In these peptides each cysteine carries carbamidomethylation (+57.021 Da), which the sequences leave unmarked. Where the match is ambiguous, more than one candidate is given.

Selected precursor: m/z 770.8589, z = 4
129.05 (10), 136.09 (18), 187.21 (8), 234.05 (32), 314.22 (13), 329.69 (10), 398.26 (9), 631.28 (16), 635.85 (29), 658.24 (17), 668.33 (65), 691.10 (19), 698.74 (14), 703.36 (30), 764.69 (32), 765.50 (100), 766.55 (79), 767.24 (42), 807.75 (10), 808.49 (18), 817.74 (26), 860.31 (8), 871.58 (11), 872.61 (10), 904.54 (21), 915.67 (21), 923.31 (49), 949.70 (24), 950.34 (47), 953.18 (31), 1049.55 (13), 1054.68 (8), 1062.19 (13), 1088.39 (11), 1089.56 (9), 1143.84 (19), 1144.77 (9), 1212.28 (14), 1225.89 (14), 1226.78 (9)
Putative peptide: KGQPGYPSSADYSQSSRAPSAYHHASESK
Conf.: 90%
Modified residues: none | Explained intensity: 41% | Bond coverage: 11 of 28 | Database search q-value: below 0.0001 | From protein: Protein bassoon (Bsn, O88737) | Protein positions: 3703-3731 | Taxon: Mus musculus
Fragment matches:
y1-H2O	129.05
Imm-Y	136.09
y2	234.05
b3	314.22
y6++	329.69
y7++	398.26
b6	631.28
y6	658.24
y19+++	703.36
y14++	764.69
y15++	807.75
y23+++	817.74
y17++	915.67
y26+++	923.31
y19++	1054.68
b21++	1062.19
b11	1088.39
b11 M+1	1089.56
b22++	1143.84
b23++	1212.28
y23++	1225.89

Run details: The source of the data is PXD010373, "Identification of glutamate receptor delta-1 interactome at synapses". The material is from Mus musculus. Synaptic membranes from P15 brains; IP with anti-GluD1 or rabbit IgG cross-linked to protein G magnetic beads; on-bead trypsin/LysC digestion, C18 StageTip; nanoLC C18 50 cm, 100 min gradient; Orbitrap Fusion, HCD, ion trap MS/MS. enzyme=trypsin. Instrument used: Orbitrap Fusion Lumos. Fragmentation used: HCD. Fragment masses are of low resolution, good to about 0.5 m/z.